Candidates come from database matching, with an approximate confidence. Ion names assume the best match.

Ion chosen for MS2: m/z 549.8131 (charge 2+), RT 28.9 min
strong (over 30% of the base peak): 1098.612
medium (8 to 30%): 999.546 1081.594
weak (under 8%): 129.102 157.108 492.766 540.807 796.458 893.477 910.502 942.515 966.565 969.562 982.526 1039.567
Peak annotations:
  1098.61 p
  942.52 y8
  540.81 p-H2O++
  893.48 b7-NH3
  796.46 b6
  910.50 b7
Best hit: RPIWSRNAV
Conf.: 0.90
Other contenders: none in contention
Modifications: none | Elemental formula: C49H79N17O12 | Theoretical neutral mass: 1097.6094 Da | Protein match: General transcription factor 3C polypeptide 5 (GTF3C5, Q9Y5Q8) | Taxon: Homo sapiens | Observed mass: 1097.612 Da | Residues whose order the peaks leave open: P2-R6, A8-V9

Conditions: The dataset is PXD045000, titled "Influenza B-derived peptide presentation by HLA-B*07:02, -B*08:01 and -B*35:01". Biological source: Homo sapiens. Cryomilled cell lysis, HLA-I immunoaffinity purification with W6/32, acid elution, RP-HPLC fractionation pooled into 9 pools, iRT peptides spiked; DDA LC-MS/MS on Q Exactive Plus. Sample details: strain: C1R.B*07:02; material: B-lymphoblastoid cells; genotype: transfected with HLA-B*07:02; treatment: uninfected; extract: HLA class I peptides immunopurified with W6/32 antibody; fraction: pool 5. These are peptides measured without any protease digest.